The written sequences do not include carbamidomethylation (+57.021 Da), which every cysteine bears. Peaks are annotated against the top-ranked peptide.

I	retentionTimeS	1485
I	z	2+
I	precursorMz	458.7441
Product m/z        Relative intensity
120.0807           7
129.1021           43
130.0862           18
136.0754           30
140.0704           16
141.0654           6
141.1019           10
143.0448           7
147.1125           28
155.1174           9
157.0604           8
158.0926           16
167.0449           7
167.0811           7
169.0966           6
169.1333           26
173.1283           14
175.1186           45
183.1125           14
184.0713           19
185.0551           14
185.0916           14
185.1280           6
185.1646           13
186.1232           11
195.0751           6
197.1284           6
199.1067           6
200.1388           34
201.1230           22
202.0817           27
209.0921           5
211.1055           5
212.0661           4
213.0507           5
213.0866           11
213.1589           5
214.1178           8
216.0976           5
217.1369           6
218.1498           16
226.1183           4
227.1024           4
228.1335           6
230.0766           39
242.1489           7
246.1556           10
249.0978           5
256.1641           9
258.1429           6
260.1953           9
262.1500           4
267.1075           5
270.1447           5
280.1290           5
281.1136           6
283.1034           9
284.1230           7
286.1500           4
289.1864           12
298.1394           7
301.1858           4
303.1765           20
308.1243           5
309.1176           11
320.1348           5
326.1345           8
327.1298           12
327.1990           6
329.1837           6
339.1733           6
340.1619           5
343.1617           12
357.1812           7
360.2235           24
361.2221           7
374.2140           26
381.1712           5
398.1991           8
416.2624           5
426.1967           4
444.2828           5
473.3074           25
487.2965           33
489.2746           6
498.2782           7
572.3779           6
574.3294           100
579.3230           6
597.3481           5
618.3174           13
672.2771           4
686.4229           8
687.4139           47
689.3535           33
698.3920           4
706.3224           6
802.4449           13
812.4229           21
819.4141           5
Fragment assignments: 158.0926 y1-NH3; 175.1186 y1; 202.0817 a2; 212.0661 b2-H2O; 213.0507 b2-NH3; 230.0766 b2; 246.1556 y2; 326.1345 b3-NH3; 329.1837 int(SIQ); 343.1617 b3; 374.2140 y3; 487.2965 y4; 574.3294 y5; 687.4139 y6; 802.4449 y7
Likeliest peptide: NDLSIQAR
Chance of being right: 99%
Theoretical neutral mass: 915.4774 Da; Error: -4.1 ppm; Matched intensity: 31%; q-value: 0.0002; Protein match: Dynein axonemal heavy chain 12 (Dnah12, Q3V0Q1); Species: Mus musculus
Probable second peptide in the scan: ETNVLAAAK [z=2] - 147.1125 y1; 218.1498 y2; 289.1864 y3; 360.2235 y4; 473.3074 y5; 572.3779 y6; 686.4229 y7

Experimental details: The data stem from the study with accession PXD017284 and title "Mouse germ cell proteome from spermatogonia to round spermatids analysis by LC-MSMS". Sample species: Mus musculus. Sample details: material: male germ cells; time: round spermatids; fraction: fraction 1. Proteolysis was carried out with trypsin. The instrument was Q Exactive HF, and the fragmentation method was HCD.